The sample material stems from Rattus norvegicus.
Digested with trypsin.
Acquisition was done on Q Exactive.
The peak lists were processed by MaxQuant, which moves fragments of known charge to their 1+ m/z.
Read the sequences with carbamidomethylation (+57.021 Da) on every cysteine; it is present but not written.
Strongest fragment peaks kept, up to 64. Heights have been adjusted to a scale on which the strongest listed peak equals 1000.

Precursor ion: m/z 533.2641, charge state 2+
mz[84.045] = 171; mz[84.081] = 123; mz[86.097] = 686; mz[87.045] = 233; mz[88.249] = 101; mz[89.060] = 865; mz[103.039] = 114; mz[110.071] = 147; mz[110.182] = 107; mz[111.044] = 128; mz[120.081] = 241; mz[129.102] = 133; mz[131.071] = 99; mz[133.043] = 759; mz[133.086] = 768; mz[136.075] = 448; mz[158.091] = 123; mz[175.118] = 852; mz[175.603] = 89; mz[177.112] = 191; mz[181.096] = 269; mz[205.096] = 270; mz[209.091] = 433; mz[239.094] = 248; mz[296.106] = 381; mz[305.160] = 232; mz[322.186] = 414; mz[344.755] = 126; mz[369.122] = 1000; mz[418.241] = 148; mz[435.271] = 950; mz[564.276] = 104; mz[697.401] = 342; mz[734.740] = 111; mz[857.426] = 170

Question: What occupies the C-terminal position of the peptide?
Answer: Residue: arginine (R).

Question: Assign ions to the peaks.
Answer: 175.118 y1, 322.186 y2, 435.271 y3, 697.401 y5, 857.426 y6, 209.091 b2, 369.122 b3, 158.091 y1-NH3, 305.160 y2-NH3, 418.241 y3-NH3, 84.045 a1, 181.096 a2, 86.097 imm L/I, 120.081 imm F, 133.043 imm C(cam), 136.075 imm Y

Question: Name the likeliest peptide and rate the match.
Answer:
1. (pyro)-QPCYVLFR	very strong